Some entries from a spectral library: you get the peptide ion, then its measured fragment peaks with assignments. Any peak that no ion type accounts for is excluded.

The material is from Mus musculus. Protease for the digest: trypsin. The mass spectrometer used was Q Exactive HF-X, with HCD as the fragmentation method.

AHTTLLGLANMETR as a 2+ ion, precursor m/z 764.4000
<pre>
209.104: I = 100 b2
110.072: I = 62 imm H
891.434: I = 48 y8
1004.518: I = 43 y9
1319.699: I = 36 y12
175.119: I = 35 y1
310.151: I = 25 b3
1218.649: I = 21 y11
755.397: I = 21 p-H2O^2
506.272: I = 16 b5-H2O
276.167: I = 15 y2
1117.599: I = 12 y10
393.187: I = 12 b4-H2O
524.283: I = 11 b5
1301.691: I = 10 y12-H2O
411.198: I = 9 b4
834.418: I = 9 y7
619.354: I = 6 b6-H2O
1302.661: I = 4 y12-NH3
496.290: I = 3 a5
</pre>
Estimated confidence: very high